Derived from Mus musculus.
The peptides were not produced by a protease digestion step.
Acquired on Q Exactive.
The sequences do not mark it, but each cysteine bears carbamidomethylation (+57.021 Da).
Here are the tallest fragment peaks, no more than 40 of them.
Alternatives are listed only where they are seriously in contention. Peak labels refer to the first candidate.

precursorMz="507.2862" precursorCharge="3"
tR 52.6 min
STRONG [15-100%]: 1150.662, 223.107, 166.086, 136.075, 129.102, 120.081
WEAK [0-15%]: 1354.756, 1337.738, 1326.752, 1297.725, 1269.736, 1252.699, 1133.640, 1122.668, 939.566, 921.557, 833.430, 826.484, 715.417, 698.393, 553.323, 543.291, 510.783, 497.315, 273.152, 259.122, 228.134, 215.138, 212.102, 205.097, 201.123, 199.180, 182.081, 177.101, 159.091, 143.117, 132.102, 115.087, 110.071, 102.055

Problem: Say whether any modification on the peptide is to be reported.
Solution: No modifications to list.

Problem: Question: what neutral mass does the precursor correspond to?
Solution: With 1.00728 as the proton mass, (m/z − 1.00728) × 3 = 1518.837 Da.

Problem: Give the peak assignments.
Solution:
imm(F) 120.081
y1 166.086
b11 1150.662
y2 223.107
b11-NH3 1133.640
a12 1269.736
b9 939.566
b13-NH3 1337.738
int PN 212.102
b9-H2O 921.557
b7 698.393
a13 1326.752
y2-H2O 205.097
b8 826.484
a11 1122.668
b12 1297.725
b4 497.315
int IN 228.134
b13 1354.756

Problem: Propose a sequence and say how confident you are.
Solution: LRINSGGKLPNFGF
Estimated probability: 0.99